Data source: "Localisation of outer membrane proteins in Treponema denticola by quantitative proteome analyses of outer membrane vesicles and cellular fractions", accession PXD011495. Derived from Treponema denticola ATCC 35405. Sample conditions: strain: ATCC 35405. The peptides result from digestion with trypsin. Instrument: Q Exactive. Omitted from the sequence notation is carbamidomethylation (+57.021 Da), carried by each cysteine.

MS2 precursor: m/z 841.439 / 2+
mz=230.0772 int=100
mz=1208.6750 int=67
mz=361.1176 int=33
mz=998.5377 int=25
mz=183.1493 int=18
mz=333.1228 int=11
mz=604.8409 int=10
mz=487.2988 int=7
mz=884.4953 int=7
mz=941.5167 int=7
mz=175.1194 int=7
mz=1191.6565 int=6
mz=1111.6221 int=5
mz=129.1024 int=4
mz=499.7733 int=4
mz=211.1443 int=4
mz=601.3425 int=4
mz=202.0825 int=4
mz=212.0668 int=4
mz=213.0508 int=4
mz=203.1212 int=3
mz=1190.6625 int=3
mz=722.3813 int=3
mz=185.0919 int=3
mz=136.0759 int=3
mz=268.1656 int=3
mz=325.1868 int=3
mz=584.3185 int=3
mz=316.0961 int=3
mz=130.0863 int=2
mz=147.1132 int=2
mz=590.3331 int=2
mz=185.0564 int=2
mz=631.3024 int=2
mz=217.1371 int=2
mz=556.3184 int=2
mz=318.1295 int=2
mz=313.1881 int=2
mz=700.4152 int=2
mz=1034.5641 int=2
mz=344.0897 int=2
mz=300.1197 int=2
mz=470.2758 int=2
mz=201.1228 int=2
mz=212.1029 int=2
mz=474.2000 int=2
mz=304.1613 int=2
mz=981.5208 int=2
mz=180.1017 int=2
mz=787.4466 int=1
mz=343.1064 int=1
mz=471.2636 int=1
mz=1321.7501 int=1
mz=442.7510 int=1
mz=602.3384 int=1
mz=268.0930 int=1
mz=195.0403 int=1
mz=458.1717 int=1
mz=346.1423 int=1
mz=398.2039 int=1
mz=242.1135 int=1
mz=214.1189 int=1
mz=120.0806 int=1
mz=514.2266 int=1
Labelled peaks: 175.1194 is y1 +R; 487.2988 is y4 +PSK; 601.3425 is y5 +N; 700.4152 is y6 +V; 787.4466 is y7 +S; 884.4953 is y8 +P; 442.7510 is y8^2+; 941.5167 is y9 +G; 471.2636 is y9^2+; 998.5377 is y10 +G; 499.7733 is y10^2+; 1111.6221 is y11 +I; 556.3184 is y11^2+; 1208.6750 is y12 +P; 604.8409 is y12^2+; 1321.7501 is y13 +I; 230.0772 is b2 +DN; 361.1176 is b3 +M; 474.2000 is b4 +I; 470.2758 is y4-NH3; 584.3185 is y5-NH3; 981.5208 is y10-NH3; 1190.6625 is y12-H2O; 1191.6565 is y12-NH3; 212.0668 is b2-H2O; 213.0508 is b2-NH3; 343.1064 is b3-H2O; 344.0897 is b3-NH3; 202.0825 is a2; 333.1228 is a3; 183.1493 is int(IP-CO); 185.0919 is int(PS); 211.1443 is int(IP); 212.1029 is int(NP); 214.1189 is int(VN); 242.1135 is int(GPS); 268.1656 is int(PIG); 313.1881 is int(PSK); 325.1868 is int(PIGG); 398.2039 is int(PSVN)
Match: DNMIPIGGPSVNPSKR, confident, 99%
PTMs: none | Formula: C71H120N22O23S | Calculated monoisotopic mass: 1680.8617 Da | Bonds covered: 12 of 15 | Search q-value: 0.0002 | Source protein: V-type ATP synthase beta chain (atpB, Q73M29) | Taxon: Treponema denticola | Observed mass: 1680.863 Da | Order not fixed by the main ion series: D1-N2, P13-K15